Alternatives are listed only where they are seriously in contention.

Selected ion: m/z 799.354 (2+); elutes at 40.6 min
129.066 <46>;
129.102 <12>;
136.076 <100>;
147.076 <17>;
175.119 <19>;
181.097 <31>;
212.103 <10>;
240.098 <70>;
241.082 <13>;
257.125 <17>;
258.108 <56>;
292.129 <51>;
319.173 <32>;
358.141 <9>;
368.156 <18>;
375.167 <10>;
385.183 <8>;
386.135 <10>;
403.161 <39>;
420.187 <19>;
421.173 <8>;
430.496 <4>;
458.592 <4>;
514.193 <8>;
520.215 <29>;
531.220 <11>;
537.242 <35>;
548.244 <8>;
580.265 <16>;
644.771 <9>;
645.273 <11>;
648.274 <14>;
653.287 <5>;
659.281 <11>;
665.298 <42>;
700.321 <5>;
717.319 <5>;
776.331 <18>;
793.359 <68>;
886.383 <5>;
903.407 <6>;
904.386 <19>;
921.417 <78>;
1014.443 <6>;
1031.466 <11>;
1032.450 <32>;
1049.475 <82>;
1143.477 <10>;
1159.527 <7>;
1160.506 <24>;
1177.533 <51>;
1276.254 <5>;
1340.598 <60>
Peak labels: y1+ = 175.119; y3+ = 319.173; y4+ = 537.242; y5+ = 665.298; y6+ = 793.359; y7+ = 921.417; y8+ = 1049.475; y9+ = 1177.533; y10+ = 1340.598; b2+ = 258.108; b3+ = 421.173; y4-NH3+ = 520.215; y5-NH3+ = 648.274; y6-NH3+ = 776.331; y7-H2O+ = 903.407; y7-NH3+ = 904.386; y8-H2O+ = 1031.466; y8-NH3+ = 1032.450; y9-H2O+ = 1159.527; y9-NH3+ = 1160.506; y9-H2O++ = 580.265; b2-H2O+ = 240.098; b2-NH3+ = 241.082; b3-H2O+ = 403.161; b4-H2O+ = 531.220; b5-H2O+ = 659.281; int. QQ = 257.125; int. QY = 292.129; int. QQQ = 385.183; int. QYQ = 420.187; int. QYQQ = 548.244; Imm-Y = 136.076
Candidates:
#1 EQYQQQQQW(diox)GSR (0.90)
Theoretical neutral mass: 1596.6917 Da
Intensity explained: 82%
Backbone bonds with an ion: 9 of 11
Protein match: Heterogeneous nuclear ribonucleoprotein D0 (HNRNPD, Q14103)
Location: 261-272
Species: Homo sapiens
Order taken from the database: E1-Q2, G10-S11

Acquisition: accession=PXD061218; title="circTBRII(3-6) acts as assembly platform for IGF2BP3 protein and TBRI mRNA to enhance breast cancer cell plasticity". The sample was taken from Homo sapiens. Sample conditions: strain: MDA-MB-231; material: cell lysate; extract: RNA pull-down with biotinylated antisense probe, on-bead tryptic digest. The digesting enzyme was trypsin. Measured on Orbitrap Exploris 480 (HCD).